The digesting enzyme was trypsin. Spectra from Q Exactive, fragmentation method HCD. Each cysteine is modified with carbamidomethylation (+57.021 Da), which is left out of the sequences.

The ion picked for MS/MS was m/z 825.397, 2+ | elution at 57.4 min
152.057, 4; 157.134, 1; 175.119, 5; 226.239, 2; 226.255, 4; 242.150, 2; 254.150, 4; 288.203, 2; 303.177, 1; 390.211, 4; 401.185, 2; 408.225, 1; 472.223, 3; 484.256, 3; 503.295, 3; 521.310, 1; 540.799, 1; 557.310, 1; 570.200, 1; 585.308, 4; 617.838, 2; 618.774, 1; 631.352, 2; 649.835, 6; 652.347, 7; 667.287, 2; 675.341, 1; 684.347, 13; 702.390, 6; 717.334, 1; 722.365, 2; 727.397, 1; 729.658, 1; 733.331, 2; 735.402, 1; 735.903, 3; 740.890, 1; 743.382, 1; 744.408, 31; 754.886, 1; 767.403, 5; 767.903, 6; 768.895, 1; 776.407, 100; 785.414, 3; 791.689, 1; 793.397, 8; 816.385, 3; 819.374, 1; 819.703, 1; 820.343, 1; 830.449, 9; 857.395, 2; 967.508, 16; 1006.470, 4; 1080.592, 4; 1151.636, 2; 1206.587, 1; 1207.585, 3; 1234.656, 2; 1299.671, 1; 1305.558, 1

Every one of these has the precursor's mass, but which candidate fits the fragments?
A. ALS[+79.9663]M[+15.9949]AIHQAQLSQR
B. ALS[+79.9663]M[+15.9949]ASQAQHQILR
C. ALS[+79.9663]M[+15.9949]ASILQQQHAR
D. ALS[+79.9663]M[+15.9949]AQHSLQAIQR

Choice A, ALS[+79.9663]M[+15.9949]AIHQAQLSQR. How many b and y ions does each candidate match? 16 for A, 8 for B, 8 for C and 8 for D.

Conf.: very strong
Peak assignments: y1 = 175.119, y2 = 303.177, y3 = 390.211, y4 = 503.295, y5 = 631.352, y6 = 702.390, y7 = 830.449, y8 = 967.508, y8^2 = 484.256, y9 = 1080.592, y9^2 = 540.799, y10 = 1151.636, y11^2 = 649.835, y12^2 = 733.331, b5 = 570.200, b7 = 820.343, y11-64^2 = 617.838, y12-98^2 = 684.347, y13-98^2 = 740.890, b3-98 = 254.150, b4-98 = 401.185, b5-98 = 472.223, b6-98 = 585.308, b7-98 = 722.365, a2 = 157.134, precursor-98^2 = 776.407, precursor-64^2 = 793.397, precursor-18^2 = 816.385, QL internal = 242.150